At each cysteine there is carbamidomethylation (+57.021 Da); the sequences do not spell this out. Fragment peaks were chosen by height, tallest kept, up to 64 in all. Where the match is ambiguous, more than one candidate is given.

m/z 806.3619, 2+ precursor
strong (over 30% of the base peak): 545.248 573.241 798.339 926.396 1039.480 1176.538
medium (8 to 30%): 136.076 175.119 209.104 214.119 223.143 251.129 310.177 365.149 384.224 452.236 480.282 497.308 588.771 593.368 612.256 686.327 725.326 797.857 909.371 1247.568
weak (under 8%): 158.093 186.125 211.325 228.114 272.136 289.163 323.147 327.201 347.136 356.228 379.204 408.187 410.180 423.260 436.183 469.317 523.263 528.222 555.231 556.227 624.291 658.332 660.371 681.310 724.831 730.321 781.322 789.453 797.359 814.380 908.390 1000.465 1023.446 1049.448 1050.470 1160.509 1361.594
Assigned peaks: 926.396 y_6; 1039.480 y_7; 798.339 y_5; 1176.538 y_8; 573.241 b_5; 545.248 a_5; 588.771 y_8++; 686.327 b_6; 136.076 Imm-Y; 612.256 y_4; 797.857 precursor-NH3++; 365.149 b_3; 1247.568 y_9; 175.119 y_1; 909.371 y_6-NH3; 209.104 internal-AH; 725.326 y_11++ isotope; 814.380 b_7; 724.831 y_11++; 410.180 internal-SNAH; 797.359 precursor-H2O++; 658.332 a_6; 436.183 b_4; 681.310 y_10++; 624.291 y_9++; 555.231 b_5-H2O; 1160.509 b_9; 1000.465 b_8; 289.163 y_2; 323.147 internal-NAH; 158.093 y_1-NH3; 347.136 b_3-H2O; 781.322 y_5-NH3; 272.136 y_2-NH3; 408.187 a_4
Best hit: YSNAHIQWCYNR, probability 99%
Calculated mass: 1610.7048 Da
Bonds covered: 11 of 11
Organism: Brucella abortus
Stretches of unproven order: none

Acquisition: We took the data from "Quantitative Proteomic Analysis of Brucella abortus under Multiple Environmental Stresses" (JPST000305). The sample under study is from Brucella abortus. Conditions of this sample: strain: 104-M; material: cells. The peptides come from proteins digested with trypsin. Spectra from Q Exactive.